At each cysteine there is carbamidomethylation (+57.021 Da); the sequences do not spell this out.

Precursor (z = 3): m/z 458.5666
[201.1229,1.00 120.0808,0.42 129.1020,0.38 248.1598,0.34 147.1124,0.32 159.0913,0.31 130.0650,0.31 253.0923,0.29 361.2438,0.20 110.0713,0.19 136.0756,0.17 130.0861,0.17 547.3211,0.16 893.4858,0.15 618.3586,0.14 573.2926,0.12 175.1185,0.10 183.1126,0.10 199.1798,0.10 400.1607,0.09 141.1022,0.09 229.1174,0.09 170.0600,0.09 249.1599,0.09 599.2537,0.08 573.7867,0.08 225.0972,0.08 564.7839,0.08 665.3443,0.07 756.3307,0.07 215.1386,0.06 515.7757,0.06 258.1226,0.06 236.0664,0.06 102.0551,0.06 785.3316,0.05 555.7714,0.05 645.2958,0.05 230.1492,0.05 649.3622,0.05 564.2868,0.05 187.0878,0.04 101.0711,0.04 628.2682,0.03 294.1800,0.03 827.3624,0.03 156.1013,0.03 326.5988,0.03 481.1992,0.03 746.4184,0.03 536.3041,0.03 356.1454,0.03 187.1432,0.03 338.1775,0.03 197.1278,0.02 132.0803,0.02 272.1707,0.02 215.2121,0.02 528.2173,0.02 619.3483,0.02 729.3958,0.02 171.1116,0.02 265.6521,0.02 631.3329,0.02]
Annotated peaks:
- 147.11: y1
- 248.16: y2
- 361.24: y3
- 547.32: y4
- 618.36: y5
- 746.42: y6
- 893.49: y7
- 515.78: y8++
- 573.29: y9++
- 229.12: b2
- 481.20: b4
- 628.27: b5
- 756.33: b6
- 827.36: b7
- 129.10: y1-H2O
- 130.09: y1-NH3
- 230.15: y2-H2O
- 265.65: y4-NH3++
- 729.40: y6-NH3
- 564.29: y9-H2O++
- 201.12: a2
- 187.14: internal LT-CO
- 197.13: internal LT-H2O
- 215.14: internal LT
- 225.10: internal DH-CO
- 253.09: internal DH
- 258.12: internal AW
- 400.16: internal DHF
- 528.22: internal DHFQ
- 101.07: imm. Q
- 110.07: imm. H
- 120.08: imm. F
- 159.09: imm. W
Sequence: DLDHFQAWLTK (confident, 99%)
Modified residues: none
Chemical formula: C64H92N16O18
Monoisotopic mass: 1372.6776 Da
Explained intensity: 71%
Bonds covered: 9 of 10
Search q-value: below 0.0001
Order not shown by the fragments: D1-L2

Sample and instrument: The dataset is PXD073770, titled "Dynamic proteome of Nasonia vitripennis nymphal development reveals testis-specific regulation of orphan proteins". Biological source: Nasonia vitripennis. The peptides result from digestion with trypsin. The spectra were recorded on Q Exactive HF.